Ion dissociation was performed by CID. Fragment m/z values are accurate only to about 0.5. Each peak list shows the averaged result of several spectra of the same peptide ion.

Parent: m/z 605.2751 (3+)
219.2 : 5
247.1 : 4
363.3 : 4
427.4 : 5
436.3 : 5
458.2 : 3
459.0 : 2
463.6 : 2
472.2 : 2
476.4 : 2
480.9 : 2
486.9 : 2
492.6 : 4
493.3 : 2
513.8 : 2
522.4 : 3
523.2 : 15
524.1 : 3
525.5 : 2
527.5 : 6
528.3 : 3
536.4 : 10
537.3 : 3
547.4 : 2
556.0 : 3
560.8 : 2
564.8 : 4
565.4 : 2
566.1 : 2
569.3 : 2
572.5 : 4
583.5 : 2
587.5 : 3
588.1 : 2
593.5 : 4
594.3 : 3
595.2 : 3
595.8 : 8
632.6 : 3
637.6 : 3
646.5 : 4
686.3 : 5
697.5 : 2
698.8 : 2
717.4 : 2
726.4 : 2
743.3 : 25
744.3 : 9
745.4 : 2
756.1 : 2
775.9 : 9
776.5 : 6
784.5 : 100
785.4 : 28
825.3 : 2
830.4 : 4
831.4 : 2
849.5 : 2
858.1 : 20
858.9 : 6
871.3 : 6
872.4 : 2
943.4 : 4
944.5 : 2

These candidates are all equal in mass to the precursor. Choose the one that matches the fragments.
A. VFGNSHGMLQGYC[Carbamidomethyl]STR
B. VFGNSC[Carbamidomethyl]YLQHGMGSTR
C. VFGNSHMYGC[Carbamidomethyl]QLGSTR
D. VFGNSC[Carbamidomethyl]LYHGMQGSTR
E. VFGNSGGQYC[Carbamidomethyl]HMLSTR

The answer is A.

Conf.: 99%
Matched peaks:
219.2 → a2
247.1 → b2
523.2 → y4
524.1 → y4 isotope
536.4 → b10++
564.8 → b11++
686.3 → y5
698.8 → y12++
743.3 → y6
744.3 → y6 isotope
784.5 → y14++
830.4 → b8
831.4 → b8 isotope
858.1 → y15++
871.3 → y7
872.4 → y7 isotope
943.4 → b9
944.5 → b9 isotope